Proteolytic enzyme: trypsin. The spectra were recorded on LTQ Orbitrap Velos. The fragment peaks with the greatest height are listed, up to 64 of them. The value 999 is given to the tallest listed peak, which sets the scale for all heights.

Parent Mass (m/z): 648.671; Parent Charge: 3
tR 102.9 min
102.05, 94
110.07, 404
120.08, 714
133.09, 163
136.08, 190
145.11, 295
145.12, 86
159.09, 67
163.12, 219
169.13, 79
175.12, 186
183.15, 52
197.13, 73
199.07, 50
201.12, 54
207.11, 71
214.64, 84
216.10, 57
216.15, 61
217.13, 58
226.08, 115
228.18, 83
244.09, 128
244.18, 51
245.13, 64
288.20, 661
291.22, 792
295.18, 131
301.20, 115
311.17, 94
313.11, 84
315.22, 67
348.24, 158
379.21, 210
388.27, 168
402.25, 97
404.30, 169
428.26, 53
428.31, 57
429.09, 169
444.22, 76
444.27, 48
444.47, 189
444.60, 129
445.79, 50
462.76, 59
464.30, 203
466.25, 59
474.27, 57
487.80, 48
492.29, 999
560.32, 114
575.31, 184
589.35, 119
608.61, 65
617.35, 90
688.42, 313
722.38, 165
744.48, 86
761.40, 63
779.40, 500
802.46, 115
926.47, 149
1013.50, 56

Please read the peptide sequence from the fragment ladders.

The 3+ precursor at m/z 648.671 corresponds to a neutral mass of 1942.991 Da.

y ladder, starting at 19.018 for water plus a proton, read from the C-terminus:
y1 175.12: +156.10 = R
y2 288.20: +113.08 = L/I
y(n) 474.27: +186.07 = tentatively W, or A + D, or E + G, order unknown
y(n) 575.31: +101.04 = T
y(n) 722.38: +147.07 = F
y(n) 779.40: +57.02 = G
y(n) 926.47: +147.07 = F
y(n) 1013.50: +87.03 = S
From: last y ion; to: whole peptide (MH+); difference: 930.50 = a stretch of undetermined residues

b ladder, starting at 1.007 for a proton, read from the N-terminus:
b1 216.15: +215.14 = A with the terminal +144.10
b2 379.21: +163.06 = Y
b3 492.29: +113.08 = L/I
b4 589.35: +97.06 = P
b5 688.42: +99.07 = V
b6 802.46: +114.04 = N

Between the cleavages of b 802.46 and y 1013.50, by the precursor mass: 129.05 = E

That gives [+144.1021]-AYLPVNESFGFT[186.07]LR; these steps do not settle the rest. Read L as L or I.

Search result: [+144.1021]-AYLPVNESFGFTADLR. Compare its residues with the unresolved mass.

AD accounts for the 186.07 gap (calc. 186.064).
Peptide mass: 1942.991 Da (calculated).

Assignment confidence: 0.99
Interpreted peaks: 102.05 = imm. E | 120.08 = imm. F | 136.08 = imm. Y | 169.13 = internal PV-CO | 175.12 = y1 | 197.13 = internal PV | 216.10 = internal NE-CO | 216.15 = b1 | 226.08 = internal NE-H2O | 244.09 = internal NE | 288.20 = y2 | 311.17 = internal PVN | 379.21 = b2 | 464.30 = a3 | 474.27 = y4 | 492.29 = b3 | 575.31 = y5 | 589.35 = b4 | 688.42 = b5 | 722.38 = y6 | 761.40 = y7-H2O | 779.40 = y7 | 802.46 = b6 | 926.47 = y8 | 1013.50 = y9